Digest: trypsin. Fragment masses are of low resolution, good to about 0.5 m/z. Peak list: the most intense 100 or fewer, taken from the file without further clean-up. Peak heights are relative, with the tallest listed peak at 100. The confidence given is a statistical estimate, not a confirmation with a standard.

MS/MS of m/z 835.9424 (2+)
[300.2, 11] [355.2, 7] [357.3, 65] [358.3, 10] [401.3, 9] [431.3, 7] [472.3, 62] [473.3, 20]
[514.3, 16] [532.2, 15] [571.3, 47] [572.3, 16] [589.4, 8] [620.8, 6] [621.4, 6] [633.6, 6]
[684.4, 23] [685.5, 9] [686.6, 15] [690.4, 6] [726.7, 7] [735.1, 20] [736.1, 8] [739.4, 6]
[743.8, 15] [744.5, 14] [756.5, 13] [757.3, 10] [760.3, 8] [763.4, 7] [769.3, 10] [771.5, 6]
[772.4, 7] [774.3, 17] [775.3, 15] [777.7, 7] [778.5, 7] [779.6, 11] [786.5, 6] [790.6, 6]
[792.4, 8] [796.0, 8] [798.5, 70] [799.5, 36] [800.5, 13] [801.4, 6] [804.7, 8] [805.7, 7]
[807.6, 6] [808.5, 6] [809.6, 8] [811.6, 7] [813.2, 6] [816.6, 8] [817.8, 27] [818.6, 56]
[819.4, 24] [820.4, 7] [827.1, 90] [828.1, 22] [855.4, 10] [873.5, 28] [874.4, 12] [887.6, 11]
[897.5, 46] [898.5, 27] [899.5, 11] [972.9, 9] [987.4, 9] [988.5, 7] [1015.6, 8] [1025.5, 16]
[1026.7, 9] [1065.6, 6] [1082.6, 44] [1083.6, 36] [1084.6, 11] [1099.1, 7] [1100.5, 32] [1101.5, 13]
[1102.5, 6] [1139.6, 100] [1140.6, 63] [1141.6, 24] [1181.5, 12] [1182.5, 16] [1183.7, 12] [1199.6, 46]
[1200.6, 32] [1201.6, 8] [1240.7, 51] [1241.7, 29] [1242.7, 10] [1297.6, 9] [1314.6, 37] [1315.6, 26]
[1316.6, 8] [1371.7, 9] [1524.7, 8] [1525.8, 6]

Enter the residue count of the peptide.
16 residues long.

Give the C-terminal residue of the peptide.
K, lysine.

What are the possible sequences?
* IADMTGGQVNIVDPLK: 0.99

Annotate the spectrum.
300.2	b3
357.3	y3
358.3	y3 isotope
431.3	b4
472.3	y4
473.3	y4 isotope
514.3	b5-H2O
532.2	b5
571.3	y5
572.3	y5 isotope
589.4	b6
620.8	y12²⁺
684.4	y6
685.5	y6 isotope
686.6	y13²⁺
743.8	y14²⁺
774.3	b8
779.6	y15²⁺
798.5	y7
799.5	y7 isotope
827.1	precursor-H2O²⁺
855.4	b9-H2O
873.5	b9
874.4	b9 isotope
897.5	y8
898.5	y8 isotope
987.4	b10
1025.5	y9
1026.7	y9 isotope
1065.6	y10-NH3
1082.6	y10
1083.6	y10 isotope
1100.5	b11
1101.5	b11 isotope
1139.6	y11
1140.6	y11 isotope
1181.5	b12-H2O
1182.5	b12-NH3
1183.7	b12-NH3 isotope
1199.6	b12
1200.6	b12 isotope
1240.7	y12
1241.7	y12 isotope
1297.6	b13-NH3
1314.6	b13
1315.6	b13 isotope
1371.7	y13
1524.7	b15
1525.8	b15 isotope

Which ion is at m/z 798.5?
Ion y7 is the peak at m/z 798.5: the last 7 residues (NIVDPLK), charge 1+.

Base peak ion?
The signal at m/z 1139.6 is annotated y11: the last 11 residues (GGQVNIVDPLK), charge 1+.